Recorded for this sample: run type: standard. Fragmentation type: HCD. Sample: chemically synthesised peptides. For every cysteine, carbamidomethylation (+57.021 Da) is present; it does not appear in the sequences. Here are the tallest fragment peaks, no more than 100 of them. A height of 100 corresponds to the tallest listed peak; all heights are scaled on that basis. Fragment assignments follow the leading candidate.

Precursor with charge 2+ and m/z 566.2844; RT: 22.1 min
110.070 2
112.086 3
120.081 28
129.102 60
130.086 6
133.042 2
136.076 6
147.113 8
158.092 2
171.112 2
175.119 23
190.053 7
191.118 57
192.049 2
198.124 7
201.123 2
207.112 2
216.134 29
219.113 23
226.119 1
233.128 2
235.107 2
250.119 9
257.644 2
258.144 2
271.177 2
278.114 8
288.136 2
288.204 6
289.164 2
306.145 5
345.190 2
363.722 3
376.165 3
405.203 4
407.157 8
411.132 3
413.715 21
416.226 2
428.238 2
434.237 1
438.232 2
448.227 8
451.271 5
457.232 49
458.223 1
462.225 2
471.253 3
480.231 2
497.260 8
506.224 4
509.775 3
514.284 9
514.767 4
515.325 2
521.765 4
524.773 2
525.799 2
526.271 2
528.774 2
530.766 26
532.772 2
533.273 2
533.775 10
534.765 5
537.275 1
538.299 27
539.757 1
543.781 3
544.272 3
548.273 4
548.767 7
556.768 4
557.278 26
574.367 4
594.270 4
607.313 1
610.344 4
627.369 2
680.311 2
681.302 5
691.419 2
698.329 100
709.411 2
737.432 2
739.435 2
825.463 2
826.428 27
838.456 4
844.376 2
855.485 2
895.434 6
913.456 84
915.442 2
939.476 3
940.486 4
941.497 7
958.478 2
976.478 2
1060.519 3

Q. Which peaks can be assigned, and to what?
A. 175.119: y(1) +R, 288.204: y(2) +L, 451.271: y(3) +Y, 538.299: y(4) +S, 698.329: y(5) +C, 826.428: y(6) +K, 413.715: y(6)++, 913.456: y(7) +S, 457.232: y(7)++, 1060.519: y(8) +F, 530.766: y(8)++, 219.113: b(2) +AF, 306.145: b(3) +S, 434.237: b(4) +K, 594.270: b(5) +C, 681.302: b(6) +S, 158.092: y(1)-NH3, 271.177: y(2)-NH3, 405.203: y(6)-NH3++, 448.227: y(7)-H2O++, 521.765: y(8)-H2O++, 288.136: b(3)-H2O, 416.226: b(4)-H2O, 191.118: a(2), 557.278: parent-H2O++, 198.124: int SK-H2O, 207.112: int FS-CO, 216.134: int SK, 235.107: int FS, 376.165: int SKC, 411.132: int CSY, 112.086: Imm-R-NH3, 120.081: Imm-F, 133.042: Imm-C(cam), 136.076: Imm-Y

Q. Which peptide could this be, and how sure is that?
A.
1. AFSKCSYLR (0.99)